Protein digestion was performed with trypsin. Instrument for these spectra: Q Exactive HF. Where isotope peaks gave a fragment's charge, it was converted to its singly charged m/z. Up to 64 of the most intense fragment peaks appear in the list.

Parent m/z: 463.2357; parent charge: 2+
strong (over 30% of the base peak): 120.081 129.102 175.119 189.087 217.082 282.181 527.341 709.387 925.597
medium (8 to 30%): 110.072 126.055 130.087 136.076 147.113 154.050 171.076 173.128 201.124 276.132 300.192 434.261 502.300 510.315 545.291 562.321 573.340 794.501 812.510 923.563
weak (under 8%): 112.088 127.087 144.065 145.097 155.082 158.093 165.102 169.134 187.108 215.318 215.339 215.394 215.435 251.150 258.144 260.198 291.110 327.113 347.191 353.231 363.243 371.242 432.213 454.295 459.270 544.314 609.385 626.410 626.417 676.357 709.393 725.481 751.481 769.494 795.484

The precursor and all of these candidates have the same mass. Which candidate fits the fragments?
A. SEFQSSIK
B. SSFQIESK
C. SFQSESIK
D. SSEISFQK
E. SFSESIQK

The peptide is SEFQSSIK (A). How many b and y ions match? 6 for A, 1 for B, 2 for C, 1 for D and 1 for E.

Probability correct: 0.99
Matched peaks: 120.08 [Imm-F], 129.10 [y1-H2O], 130.09 [y1-NH3], 147.11 [y1], 189.09 [a2], 217.08 [b2], 260.20 [y2], 434.26 [y4], 544.31 [y5-H2O], 545.29 [y5-NH3], 562.32 [y5], 709.39 [y6]